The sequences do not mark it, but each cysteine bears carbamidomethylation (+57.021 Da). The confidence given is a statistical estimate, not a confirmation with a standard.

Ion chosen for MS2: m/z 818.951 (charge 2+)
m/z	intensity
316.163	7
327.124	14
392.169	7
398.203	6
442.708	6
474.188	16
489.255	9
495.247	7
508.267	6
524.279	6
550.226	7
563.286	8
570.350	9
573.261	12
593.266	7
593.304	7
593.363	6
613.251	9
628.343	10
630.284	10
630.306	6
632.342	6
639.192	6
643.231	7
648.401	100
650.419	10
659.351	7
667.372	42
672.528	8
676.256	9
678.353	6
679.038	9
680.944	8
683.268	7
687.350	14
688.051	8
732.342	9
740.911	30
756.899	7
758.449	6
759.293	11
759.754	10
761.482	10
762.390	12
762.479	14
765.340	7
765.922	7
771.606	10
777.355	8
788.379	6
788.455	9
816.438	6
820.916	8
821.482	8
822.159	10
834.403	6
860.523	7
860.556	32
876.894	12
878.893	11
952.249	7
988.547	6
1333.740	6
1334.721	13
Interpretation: GVFPDNFVLPPPPIK
How sure: very likely
Also possible: none found
Molecular formula: C81H121N17O19 | Calculated mass: 1635.9025 Da | Precursor neutral mass: 1635.887 Da | Order not shown by the fragments: G1-V2, P4-N6, P10-K15
Fragment ions:
316.163	7	?
327.124	14	?
392.169	7	?
398.203	6	?
442.708	6	?
474.188	16	?
489.255	9	?
495.247	7	?
508.267	6	?
524.279	6	?
550.226	7	?
563.286	8	?
570.350	9	?
573.261	12	internal PDNFV
593.266	7	?
593.304	7	?
593.363	6	?
613.251	9	b6-17
628.343	10	?
630.284	10	b6
630.306	6	?
632.342	6	?
639.192	6	?
643.231	7	?
648.401	100	y6
650.419	10	?
659.351	7	?
667.372	42	y12(2+)
672.528	8	?
676.256	9	?
678.353	6	?
679.038	9	?
680.944	8	?
683.268	7	?
687.350	14	?
688.051	8	?
732.342	9	?
740.911	30	y13(2+)
756.899	7	?
758.449	6	?
759.293	11	?
759.754	10	?
761.482	10	y7
762.390	12	?
762.479	14	?
765.340	7	?
765.922	7	?
771.606	10	?
777.355	8	b7
788.379	6	?
788.455	9	?
816.438	6	?
820.916	8	?
821.482	8	?
822.159	10	?
834.403	6	?
860.523	7	?
860.556	32	y8
876.894	12	?
878.893	11	?
952.249	7	?
988.547	6	?
1333.740	6	y12
1334.721	13	?

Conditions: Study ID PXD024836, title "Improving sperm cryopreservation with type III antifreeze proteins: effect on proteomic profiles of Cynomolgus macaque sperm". Sample conditions: organism: Macaca fascicularis; material: sperm. The peptides result from digestion with trypsin. Which instrument? timsTOF Pro.